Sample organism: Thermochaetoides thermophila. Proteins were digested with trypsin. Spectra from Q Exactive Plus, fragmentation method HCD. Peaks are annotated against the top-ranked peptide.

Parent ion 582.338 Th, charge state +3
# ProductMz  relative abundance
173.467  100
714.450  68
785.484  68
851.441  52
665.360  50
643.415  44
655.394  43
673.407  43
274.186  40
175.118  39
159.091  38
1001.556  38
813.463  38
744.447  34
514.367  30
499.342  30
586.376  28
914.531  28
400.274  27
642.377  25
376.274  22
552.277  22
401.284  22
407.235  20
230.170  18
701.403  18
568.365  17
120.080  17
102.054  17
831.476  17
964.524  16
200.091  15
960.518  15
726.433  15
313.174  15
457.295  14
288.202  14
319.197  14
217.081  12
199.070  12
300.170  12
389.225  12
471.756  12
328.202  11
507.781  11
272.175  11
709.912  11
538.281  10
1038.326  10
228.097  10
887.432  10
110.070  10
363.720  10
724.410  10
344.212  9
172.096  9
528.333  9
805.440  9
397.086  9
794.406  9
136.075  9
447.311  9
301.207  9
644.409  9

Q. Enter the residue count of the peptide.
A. 15 residues in total.

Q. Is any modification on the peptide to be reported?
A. Yes, it has a TMT 6/10/11-plex tag on the N-terminus.

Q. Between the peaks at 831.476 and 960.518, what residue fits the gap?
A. A difference of 129.042 is observed; it matches glutamate (E), residue mass 129.043.

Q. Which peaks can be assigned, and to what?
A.
ion	m/z
y1 +R	175.118
y2 +L	288.202
y3 +L	401.284
y4 +L	514.367
y5 +E	643.415
y6 +A	714.450
y7 +A	785.484
y8 +E	914.531
y9 +S	1001.556
b1 +(+229.16)-A	301.207
b2 +V	400.274
b3 +V	499.342
b4 +S	586.376
b5 +S	673.407
b6 +A	744.447
b7 +S	831.476
b8 +E	960.518
b4-H2O	568.365
b5-H2O	655.394
b6-H2O	726.433
b7-H2O	813.463
internal SE-H2O	199.070
internal SE	217.081
Imm-E	102.054
tag ion	230.170

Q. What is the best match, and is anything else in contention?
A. (+229.16)-AVVSSASEAAELLLR
Chance of being right: 99%

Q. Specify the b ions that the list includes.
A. b1, b2, b3, b4, b5, b6, b7 and b8.

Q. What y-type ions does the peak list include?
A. y1, y2, y3, y4, y5, y6, y7, y8 and y9.

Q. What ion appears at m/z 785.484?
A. m/z 785.484 is assigned as y7, that is, the last 7 residues (AAELLLR), charge 1+.